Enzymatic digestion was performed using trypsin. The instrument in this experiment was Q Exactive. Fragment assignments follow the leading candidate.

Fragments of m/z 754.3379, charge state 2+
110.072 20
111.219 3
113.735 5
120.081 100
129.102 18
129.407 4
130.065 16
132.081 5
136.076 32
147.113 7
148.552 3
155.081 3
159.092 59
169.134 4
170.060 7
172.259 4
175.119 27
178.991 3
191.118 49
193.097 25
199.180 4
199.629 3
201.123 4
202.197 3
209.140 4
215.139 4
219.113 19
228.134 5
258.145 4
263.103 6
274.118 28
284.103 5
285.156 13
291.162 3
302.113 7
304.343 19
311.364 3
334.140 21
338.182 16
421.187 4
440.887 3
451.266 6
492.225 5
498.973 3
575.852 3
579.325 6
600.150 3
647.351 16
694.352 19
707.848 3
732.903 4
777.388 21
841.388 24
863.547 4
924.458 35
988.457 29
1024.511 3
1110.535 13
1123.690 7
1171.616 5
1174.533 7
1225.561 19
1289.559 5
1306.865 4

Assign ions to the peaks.
120.081 F immonium, 136.076 Y immonium, 159.092 W immonium, 175.119 y1, 191.118 a2, 219.113 b2, 263.103 internal-FD, 274.118 internal-DW-CO, 302.113 internal-DW, 334.140 b3, 338.182 y2, 451.266 y3, 579.325 y4, 694.352 y5, 777.388 y6-CH4SO, 841.388 y6, 924.458 y7-CH4SO, 988.457 y7, 1110.535 y8-CH4SO, 1174.533 y8, 1225.561 y9-CH4SO, 1289.559 y9

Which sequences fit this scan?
{"AFDWFM(+15.99)DQLYR": "99%"}

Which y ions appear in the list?
y1, y2, y3, y4, y5, y6, y7, y8 and y9.